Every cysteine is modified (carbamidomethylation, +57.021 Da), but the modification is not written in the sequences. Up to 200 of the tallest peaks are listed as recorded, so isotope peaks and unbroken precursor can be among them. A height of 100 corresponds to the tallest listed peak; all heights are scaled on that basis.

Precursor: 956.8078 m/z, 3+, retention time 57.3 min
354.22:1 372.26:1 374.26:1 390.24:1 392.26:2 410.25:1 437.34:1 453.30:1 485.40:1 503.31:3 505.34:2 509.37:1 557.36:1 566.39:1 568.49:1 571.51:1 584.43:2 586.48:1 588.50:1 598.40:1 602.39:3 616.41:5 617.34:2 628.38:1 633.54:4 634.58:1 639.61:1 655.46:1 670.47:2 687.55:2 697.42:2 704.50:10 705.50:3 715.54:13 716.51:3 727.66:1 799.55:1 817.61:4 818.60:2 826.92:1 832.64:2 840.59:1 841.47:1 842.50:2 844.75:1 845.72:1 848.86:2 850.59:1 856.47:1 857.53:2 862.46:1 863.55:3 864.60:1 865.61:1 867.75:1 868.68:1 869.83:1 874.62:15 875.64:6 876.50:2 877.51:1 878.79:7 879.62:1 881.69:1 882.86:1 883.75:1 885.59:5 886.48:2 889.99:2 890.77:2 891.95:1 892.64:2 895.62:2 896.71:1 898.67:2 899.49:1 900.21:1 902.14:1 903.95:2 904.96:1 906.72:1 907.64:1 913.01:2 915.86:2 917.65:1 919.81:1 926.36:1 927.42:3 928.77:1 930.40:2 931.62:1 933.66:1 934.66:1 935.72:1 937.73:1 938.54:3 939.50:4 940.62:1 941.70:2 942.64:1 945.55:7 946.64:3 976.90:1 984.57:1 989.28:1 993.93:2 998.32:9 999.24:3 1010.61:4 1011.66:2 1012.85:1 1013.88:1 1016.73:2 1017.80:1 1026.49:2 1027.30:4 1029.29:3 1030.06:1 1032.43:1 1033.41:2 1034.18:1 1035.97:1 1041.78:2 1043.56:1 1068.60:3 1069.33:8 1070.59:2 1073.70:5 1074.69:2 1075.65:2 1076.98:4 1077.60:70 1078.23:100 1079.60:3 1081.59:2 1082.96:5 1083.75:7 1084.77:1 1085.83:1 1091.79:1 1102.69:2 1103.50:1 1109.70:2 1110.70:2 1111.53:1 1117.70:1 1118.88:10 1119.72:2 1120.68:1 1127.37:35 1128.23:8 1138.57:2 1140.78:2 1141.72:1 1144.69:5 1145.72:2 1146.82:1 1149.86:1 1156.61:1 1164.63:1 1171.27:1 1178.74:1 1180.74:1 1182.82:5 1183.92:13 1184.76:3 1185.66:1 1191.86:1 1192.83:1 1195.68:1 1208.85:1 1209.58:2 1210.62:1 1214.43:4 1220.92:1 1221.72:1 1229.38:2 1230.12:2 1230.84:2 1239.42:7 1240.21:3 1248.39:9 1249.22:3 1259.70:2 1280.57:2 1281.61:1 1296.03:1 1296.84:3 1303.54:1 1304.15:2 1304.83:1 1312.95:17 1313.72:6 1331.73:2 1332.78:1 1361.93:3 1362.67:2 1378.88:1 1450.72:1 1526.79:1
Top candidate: LMEELVPFMDHGPLDAGAAGIAQINMK (confidence 0.99)
PTMs: none
Theoretical neutral mass: 2867.4020 Da
Bonds covered: 17 of 26
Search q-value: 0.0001
Protein match: Uncharacterized protein (CHLRE_03g191150v5, A8IRX8)
Location: 286-312
Taxon: Chlamydomonas reinhardtii
Order not shown by the fragments: L1-M2, F8-L14, I24-M26
Annotated peaks:
b4	503.31
y5	633.54
y5 M+1	634.58
y6	704.50
y6 M+1	705.50
b6	715.54
b6 M+1	716.51
y7	817.61
y7 M+1	818.60
y8	874.62
y8 M+1	875.64
b16^2	898.67
y9	945.55
y9 M+1	946.64
b19^2	998.32
y10	1016.73
y10 M+1	1017.80
y20^2	1029.29
y11	1073.70
y11 M+1	1074.69
y21^2	1077.60
b22^2	1118.88
y22^2	1127.37
y12	1144.69
y12 M+1	1145.72
b23^2	1182.82
y23^2	1183.92
y24^2	1248.39
y13	1259.70
y25^2	1312.95
b26^2	1361.93

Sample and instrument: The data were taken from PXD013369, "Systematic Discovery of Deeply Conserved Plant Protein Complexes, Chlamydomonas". The sample was obtained from Chlamydomonas reinhardtii. The sample: run type: fraction series; material: whole cells; fraction: 50. The protease used was trypsin. The fragmentation method was CID. Fragment masses are of low resolution, good to about 0.5 m/z.